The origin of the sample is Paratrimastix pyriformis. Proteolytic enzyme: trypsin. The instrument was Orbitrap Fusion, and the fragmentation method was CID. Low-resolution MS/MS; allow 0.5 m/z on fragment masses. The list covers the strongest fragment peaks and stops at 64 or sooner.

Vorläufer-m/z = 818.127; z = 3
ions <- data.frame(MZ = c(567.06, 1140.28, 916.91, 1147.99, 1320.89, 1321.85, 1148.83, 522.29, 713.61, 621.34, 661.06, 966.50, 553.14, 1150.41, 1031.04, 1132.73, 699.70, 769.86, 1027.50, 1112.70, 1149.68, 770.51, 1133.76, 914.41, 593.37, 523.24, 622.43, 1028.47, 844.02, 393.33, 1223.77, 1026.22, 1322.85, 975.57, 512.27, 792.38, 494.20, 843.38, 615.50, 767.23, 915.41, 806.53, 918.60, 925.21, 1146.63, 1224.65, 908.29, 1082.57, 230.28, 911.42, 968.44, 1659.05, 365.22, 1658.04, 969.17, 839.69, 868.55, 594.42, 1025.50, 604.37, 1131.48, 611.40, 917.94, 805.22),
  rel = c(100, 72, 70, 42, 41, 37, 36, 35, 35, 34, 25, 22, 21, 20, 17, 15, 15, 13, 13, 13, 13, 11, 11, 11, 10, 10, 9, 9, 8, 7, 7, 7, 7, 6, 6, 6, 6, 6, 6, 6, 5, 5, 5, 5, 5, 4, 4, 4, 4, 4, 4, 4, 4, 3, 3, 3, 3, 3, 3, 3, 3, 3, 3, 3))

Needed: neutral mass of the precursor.
That works out to 2451.359 Da: (m/z − 1.00728) × 3.

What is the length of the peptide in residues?
17 amino acid residues.

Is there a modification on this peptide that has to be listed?
Yes, it has a TMT 6/10/11-plex tag on the N-terminus and a TMT 6/10/11-plex tag on K6.

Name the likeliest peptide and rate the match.
(tmt)-YEVPGK(tmt)PPVIFYSNLDR (secure, 99%)

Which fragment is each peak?
| m/z | ion |
|---|---|
| 604.37 | y5 |
| 767.23 | y6 |
| 914.41 | y7 |
| 1027.50 | y8 |
| 1223.77 | y10 |
| 1320.89 | y11 |
| 661.06 | y11++ |
| 839.69 | y12++ |
| 916.91 | y14++ |
| 966.50 | y15++ |
| 1031.04 | y16++ |
| 393.33 | b1 |
| 522.29 | b2 |
| 621.34 | b3 |
| 1132.73 | b6 |
| 567.06 | b6++ |
| 615.50 | b7++ |
| 713.61 | b9++ |
| 769.86 | b10++ |
| 843.38 | b11++ |
| 925.21 | b12++ |
| 968.44 | b13++ |
| 1025.50 | b14++ |
| 1082.57 | b15++ |
| 365.22 | a1 |
| 494.20 | a2 |
| 593.37 | a3 |
| 523.24 | b2 isotope |
| 622.43 | b3 isotope |
| 915.41 | y7 isotope |
| 1028.47 | y8 isotope |
| 1133.76 | b6 isotope |
| 1224.65 | y10 isotope |
| 1321.85 | y11 isotope |

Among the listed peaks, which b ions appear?
b1, b2, b3, b6, b7, b9, b10, b11, b12, b13, b14 and b15.